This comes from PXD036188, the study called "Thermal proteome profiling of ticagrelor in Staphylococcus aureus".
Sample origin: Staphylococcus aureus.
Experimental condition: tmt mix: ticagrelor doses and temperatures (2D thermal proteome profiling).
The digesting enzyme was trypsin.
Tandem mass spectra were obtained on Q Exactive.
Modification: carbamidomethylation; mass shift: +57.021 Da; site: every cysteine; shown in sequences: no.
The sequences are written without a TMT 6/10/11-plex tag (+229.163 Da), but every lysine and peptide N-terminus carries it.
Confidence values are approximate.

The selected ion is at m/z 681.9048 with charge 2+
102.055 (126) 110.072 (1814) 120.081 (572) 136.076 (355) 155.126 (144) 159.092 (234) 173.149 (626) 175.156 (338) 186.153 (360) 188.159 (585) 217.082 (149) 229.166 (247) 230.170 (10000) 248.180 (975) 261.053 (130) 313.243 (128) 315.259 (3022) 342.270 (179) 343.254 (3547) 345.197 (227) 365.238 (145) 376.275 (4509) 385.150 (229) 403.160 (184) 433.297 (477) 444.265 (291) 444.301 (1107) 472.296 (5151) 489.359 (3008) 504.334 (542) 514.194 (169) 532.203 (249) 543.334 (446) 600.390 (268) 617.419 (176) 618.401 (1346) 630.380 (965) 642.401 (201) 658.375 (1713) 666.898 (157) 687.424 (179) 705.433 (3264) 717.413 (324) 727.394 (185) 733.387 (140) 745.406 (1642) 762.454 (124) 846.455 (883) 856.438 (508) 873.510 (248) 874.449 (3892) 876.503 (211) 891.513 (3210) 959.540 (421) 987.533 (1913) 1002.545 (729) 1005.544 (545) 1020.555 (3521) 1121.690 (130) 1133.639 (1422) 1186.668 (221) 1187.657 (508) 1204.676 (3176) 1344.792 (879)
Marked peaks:
y_1 +K: 376.275
y_2 +I: 489.359
y_3 +E: 618.401
y_4 +S: 705.433
y_5 +W: 891.513
y_6 +E: 1020.555
b_1 +I: 343.254
b_2 +E: 472.296
b_3 +W: 658.375
b_4 +S: 745.406
b_5 +E: 874.449
b_6 +I: 987.533
y_3-H2O: 600.390
y_4-H2O: 687.424
y_5-H2O: 873.510
y_6-H2O: 1002.545
b_4-H2O: 727.394
b_5-H2O: 856.438
a_1: 315.259
a_2: 444.301
a_3: 630.380
a_4: 717.413
a_5: 846.455
a_6: 959.540
internal SE: 217.082
internal EWS-H2O: 385.150
internal EWS: 403.160
internal EWSE: 532.203
imm E: 102.055
imm W: 159.092
whole tag: 230.170
Putative peptide: IEWSEIK 99%
Monoisotopic mass: 1361.7960 Da | Matched intensity: 77% | Bonds covered: 6 of 6 | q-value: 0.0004 | Organism: Staphylococcus aureus | Order taken from the database: none